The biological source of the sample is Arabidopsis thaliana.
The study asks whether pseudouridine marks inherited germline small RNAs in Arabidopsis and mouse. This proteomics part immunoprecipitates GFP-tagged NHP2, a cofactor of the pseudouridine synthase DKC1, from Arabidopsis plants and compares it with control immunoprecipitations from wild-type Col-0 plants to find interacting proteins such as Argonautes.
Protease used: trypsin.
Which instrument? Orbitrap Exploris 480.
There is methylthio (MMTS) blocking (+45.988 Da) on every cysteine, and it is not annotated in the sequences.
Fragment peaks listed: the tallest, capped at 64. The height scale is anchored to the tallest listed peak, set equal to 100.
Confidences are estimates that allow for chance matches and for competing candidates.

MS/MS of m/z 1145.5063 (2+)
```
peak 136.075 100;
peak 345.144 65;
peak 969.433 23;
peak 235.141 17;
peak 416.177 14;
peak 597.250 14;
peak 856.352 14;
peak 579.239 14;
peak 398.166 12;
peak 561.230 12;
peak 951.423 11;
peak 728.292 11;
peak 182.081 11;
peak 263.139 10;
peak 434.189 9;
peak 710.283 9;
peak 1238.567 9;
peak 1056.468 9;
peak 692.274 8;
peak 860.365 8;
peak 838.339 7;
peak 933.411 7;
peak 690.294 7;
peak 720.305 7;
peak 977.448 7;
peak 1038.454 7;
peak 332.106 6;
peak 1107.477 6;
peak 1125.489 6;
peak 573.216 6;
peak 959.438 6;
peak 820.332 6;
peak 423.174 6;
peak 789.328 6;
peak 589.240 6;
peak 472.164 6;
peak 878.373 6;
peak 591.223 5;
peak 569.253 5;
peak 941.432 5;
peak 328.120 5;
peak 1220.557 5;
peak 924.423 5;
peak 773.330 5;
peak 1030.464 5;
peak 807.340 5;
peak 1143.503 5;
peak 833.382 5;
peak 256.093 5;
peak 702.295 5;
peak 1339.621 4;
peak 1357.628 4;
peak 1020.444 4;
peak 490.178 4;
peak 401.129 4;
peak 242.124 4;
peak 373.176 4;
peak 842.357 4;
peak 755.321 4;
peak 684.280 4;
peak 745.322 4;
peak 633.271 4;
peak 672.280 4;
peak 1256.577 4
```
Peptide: SSSTAYMQLSSLTSEDSAVYY (high, 99%)
Mods: none
Molecular formula: C98H148N22O39S
Monoisotopic mass: 2288.9995 Da
Error: -0.6 ppm
Matched intensity: 62%
Backbone bonds with an ion: 11 of 20
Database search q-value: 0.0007
Neutral mass: 2288.998 Da
Stretches of unproven order: S1-A5, S14-V19
Matched peaks: 136.075 immonium Y | 182.081 y1 | 263.139 internal VY | 332.106 internal SED | 345.144 y2 | 416.177 b5-H2O | 434.189 b5 | 569.253 a6 | 579.239 b6-H2O | 597.250 b6 | 710.283 b7-H2O | 728.292 b7 | 838.339 b8-H2O | 856.352 b8 | 941.432 a9 | 951.423 b9-H2O | 969.433 b9 | 1038.454 b10-H2O | 1056.468 b10 | 1125.489 b11-H2O | 1143.503 b11 | 1238.567 b12-H2O | 1256.577 b12 | 1339.621 b13-H2O | 1357.628 b13